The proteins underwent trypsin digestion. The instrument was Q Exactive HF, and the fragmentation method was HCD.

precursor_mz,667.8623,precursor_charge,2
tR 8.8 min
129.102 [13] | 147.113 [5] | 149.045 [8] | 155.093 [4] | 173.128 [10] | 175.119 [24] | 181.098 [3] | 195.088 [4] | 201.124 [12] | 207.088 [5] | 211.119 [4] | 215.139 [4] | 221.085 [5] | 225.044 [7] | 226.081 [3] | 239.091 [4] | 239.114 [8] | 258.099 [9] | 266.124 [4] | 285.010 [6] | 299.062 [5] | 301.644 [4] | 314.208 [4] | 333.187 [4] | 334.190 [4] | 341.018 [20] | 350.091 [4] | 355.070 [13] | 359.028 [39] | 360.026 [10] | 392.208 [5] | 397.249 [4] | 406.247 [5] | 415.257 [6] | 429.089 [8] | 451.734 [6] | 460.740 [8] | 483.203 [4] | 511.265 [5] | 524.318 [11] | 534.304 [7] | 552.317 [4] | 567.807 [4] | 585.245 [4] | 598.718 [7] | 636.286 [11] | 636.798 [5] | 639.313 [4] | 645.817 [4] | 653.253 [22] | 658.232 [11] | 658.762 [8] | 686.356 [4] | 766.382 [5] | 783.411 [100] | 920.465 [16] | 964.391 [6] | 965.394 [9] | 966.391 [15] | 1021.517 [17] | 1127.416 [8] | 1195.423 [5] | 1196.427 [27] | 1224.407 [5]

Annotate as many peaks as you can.
173.128 [a2] | 175.119 [y1] | 201.124 [b2] | 314.208 [b3] | 392.208 [y7^2] | 397.249 [b4-18] | 415.257 [b4] | 451.734 [y8-18^2] | 460.740 [y8^2] | 511.265 [y9^2] | 524.318 [a5] | 534.304 [b5-18] | 552.317 [b5] | 567.807 [y10^2] | 686.356 [y6] | 766.382 [y7-17] | 783.411 [y7] | 920.465 [y8] | 1021.517 [y9]

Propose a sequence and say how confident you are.
SLITHPATTTHR
Confidence: 0.99
Could also be: none in contention

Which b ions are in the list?
b2, b3, b4 and b5.

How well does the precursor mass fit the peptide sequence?
We calculate m/z 667.8624, so the error is -0.1 ppm.

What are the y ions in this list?
y1, y6, y7, y8, y9 and y10.

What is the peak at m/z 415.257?
The peak at m/z 415.257 is the ion b4, which here means the first 4 residues (SLIT), charge 1+.